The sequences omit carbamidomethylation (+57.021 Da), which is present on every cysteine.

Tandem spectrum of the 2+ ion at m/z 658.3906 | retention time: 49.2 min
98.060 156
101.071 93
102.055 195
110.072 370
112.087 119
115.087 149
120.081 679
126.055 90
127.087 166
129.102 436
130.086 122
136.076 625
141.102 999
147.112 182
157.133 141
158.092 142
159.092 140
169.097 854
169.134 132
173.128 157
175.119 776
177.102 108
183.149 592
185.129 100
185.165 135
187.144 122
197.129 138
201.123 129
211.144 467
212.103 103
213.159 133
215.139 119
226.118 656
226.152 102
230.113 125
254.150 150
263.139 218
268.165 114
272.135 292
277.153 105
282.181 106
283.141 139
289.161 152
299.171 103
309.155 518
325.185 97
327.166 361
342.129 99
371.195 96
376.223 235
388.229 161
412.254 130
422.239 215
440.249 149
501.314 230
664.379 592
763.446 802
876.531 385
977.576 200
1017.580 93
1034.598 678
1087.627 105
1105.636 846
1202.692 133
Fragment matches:
| m/z | ion |
|---|---|
| 112.087 | immonium R-NH3 |
| 136.076 | immonium Y |
| 141.102 | int. PA-CO |
| 158.092 | y1-NH3 |
| 169.097 | int. PA |
| 175.119 | y1 |
| 183.149 | a2 |
| 185.165 | int. IV-CO |
| 187.144 | int. TI-CO |
| 197.129 | int. TI-H2O |
| 211.144 | b2 |
| 212.103 | int. AGT-H2O |
| 213.159 | int. IV |
| 215.139 | int. TI |
| 226.118 | int. PAG |
| 230.113 | int. AGT |
| 263.139 | int. VY |
| 272.135 | y2-NH3 |
| 277.153 | int. YL |
| 282.181 | b3 |
| 289.161 | y2 |
| 327.166 | int. PAGT |
| 376.223 | int. IVY |
| 388.229 | y3 |
| 412.254 | a5 |
| 422.239 | b5-H2O |
| 440.249 | b5 |
| 501.314 | y4 |
| 664.379 | y5 |
| 763.446 | y6 |
| 876.531 | y7 |
| 977.576 | y8 |
| 1017.580 | y9-NH3 |
| 1034.598 | y9 |
| 1087.627 | y10-H2O |
| 1105.636 | y10 |
| 1202.692 | y11 |
Proposed sequence: LPAGTIVYLVNR
How sure: 0.99
Mods: none; Elemental formula: C61H102N16O16; Mass error: +0.5 ppm; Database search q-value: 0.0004; Observed mass: 1314.767 Da; Stretches of unproven order: none

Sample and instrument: Cleaved with trypsin. How were the ions fragmented? By HCD.